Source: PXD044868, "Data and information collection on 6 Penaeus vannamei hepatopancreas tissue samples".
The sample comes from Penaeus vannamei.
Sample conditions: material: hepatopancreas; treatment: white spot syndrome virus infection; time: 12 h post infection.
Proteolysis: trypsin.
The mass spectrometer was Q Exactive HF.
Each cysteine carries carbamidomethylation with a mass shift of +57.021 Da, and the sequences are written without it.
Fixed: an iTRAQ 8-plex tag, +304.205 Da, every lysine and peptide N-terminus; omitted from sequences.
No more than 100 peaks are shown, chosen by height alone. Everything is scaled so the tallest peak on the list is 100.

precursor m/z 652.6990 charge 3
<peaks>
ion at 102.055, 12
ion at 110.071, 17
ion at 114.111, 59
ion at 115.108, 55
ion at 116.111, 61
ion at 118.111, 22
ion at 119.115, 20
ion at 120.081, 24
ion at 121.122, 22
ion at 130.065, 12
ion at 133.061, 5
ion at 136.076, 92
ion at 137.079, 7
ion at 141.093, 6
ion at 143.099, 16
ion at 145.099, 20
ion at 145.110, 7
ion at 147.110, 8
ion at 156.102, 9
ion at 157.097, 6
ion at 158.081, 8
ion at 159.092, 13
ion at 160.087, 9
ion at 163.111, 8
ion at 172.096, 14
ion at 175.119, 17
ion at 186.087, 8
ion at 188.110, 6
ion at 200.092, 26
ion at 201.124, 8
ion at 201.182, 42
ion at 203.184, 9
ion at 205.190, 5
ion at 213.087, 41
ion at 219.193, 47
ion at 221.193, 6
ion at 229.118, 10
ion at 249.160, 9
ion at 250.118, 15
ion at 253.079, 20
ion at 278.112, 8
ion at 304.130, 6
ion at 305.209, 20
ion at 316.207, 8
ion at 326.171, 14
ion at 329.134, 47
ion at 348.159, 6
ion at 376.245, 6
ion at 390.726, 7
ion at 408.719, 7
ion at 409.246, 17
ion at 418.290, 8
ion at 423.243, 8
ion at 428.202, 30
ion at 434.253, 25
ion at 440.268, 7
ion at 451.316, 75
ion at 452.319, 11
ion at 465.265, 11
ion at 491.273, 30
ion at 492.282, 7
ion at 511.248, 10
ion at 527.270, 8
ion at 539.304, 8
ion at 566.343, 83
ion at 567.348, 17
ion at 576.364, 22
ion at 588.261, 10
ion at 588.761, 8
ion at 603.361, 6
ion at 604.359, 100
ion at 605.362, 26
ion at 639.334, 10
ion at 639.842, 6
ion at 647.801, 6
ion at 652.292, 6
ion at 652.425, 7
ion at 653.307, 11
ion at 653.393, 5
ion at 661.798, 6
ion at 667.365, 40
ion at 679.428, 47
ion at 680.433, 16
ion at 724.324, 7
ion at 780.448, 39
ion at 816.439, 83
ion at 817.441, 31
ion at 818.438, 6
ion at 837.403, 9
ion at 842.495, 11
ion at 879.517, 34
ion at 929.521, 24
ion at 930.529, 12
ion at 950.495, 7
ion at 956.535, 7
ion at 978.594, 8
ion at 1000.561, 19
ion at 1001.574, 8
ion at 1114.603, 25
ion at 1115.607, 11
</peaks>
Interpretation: EGLPDLANYLDK [0.99]
Modifications: only the fixed ones
Monoisotopic mass: 1955.0825 Da
Observed mass: 1955.075 Da
Order not shown by the fragments: P4-D5
Peak assignments:
mz,ion
102.055,imm(E)
114.111,tag reporter
115.108,tag reporter
116.111,tag reporter
118.111,tag reporter
119.115,tag reporter
121.122,tag reporter
136.076,imm(Y)
137.079,imm(Y) 13C
186.087,internal AN
201.124,internal DL-CO
213.087,internal PD
229.118,internal DL
250.118,internal NY-CO
278.112,internal NY
326.171,internal LPD
434.253,b1
451.316,y1
452.319,y1 13C
491.273,b2
492.282,b2 13C
511.248,internal PDLAN
566.343,y2
567.348,y2 13C
576.364,a3
604.359,b3
605.362,b3 13C
679.428,y3
680.433,y3 13C
816.439,b5
817.441,b5 13C
818.438,b5 13C2
842.495,y4
929.521,b6
930.529,b6 13C
956.535,y5
1000.561,b7
1114.603,b8
1115.607,b8 13C